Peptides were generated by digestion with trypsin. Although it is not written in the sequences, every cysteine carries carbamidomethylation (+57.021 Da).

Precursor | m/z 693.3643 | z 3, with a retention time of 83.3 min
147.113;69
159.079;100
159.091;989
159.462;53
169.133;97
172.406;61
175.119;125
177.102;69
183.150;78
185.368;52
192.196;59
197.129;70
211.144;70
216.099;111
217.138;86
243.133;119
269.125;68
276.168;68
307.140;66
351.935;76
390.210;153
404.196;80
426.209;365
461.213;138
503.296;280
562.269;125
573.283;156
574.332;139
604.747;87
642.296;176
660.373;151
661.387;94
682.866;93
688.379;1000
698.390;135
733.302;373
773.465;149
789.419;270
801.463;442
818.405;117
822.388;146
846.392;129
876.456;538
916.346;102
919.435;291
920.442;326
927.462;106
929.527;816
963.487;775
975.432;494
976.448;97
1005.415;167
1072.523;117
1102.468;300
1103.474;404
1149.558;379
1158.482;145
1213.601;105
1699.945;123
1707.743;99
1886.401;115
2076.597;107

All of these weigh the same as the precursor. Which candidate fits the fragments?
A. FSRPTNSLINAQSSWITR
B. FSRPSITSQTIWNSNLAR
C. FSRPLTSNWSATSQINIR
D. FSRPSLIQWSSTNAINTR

The peptide is FSRPSLIQWSSTNAINTR (D). b and y ions that find a matching peak: 3 for A, 4 for B, 2 for C and 12 for D.

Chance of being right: 0.99
Ion assignments:
  159.091 imm. W
  175.119 y1
  216.099 int TN
  276.168 y2
  390.210 y3
  503.296 y4
  574.332 y5
  688.379 b6
  773.465 a7
  789.419 y7
  801.463 b7
  876.456 y8
  929.527 b8
  963.487 y9
  1149.558 y10